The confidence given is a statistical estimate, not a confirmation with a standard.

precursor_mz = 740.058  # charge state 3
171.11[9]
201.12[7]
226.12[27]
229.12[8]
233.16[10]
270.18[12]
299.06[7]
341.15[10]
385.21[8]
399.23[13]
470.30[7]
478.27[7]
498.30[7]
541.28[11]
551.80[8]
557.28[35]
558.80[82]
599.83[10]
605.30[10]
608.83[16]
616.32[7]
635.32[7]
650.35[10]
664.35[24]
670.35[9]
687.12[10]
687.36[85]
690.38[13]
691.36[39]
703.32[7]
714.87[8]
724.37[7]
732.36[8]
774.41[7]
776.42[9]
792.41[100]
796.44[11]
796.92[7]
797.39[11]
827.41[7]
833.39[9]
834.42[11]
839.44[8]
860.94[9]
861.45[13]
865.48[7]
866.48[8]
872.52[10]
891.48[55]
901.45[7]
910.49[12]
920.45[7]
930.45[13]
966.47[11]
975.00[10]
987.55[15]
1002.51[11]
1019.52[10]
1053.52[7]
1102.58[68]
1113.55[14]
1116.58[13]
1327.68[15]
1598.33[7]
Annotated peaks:
171.11: b2
201.12: VT internal
226.12: PQ internal
229.12: VE internal
270.18: b3
341.15: DPQ internal
385.21: GVEV internal
399.23: b4
470.30: a5
498.30: b5
551.80: b10 2+
558.80: y10 2+
616.32: y11 2+
664.35: b12 2+
691.36: y6
774.41: y7-H2O
792.41: y7
860.94: y15 2+
861.45: y15 2+ isotope
872.52: b8
891.48: y8
910.49: y16 2+
966.47: y17-NH3 2+
975.00: y17 2+
987.55: b9
1002.51: y9-NH3
1019.52: y9
1102.58: b10
1116.58: y10
1327.68: b12
Best match: LGVEVKFVDDPQVTGEETKK 0.99
Backbone bonds with an ion: 11 of 19; Species: [Clostridium] asparagiforme; Neutral mass: 2217.152 Da; Order not fixed by the main ion series: L1-G2, K6-V8, G15-K20

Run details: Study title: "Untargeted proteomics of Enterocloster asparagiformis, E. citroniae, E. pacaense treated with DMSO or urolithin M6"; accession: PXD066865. Conditions of this sample: material: cell lysate; treatment: vehicle (DMSO); time: 4 h. Cleavage enzyme: trypsin. The mass spectrometer used for acquisition was Orbitrap Fusion.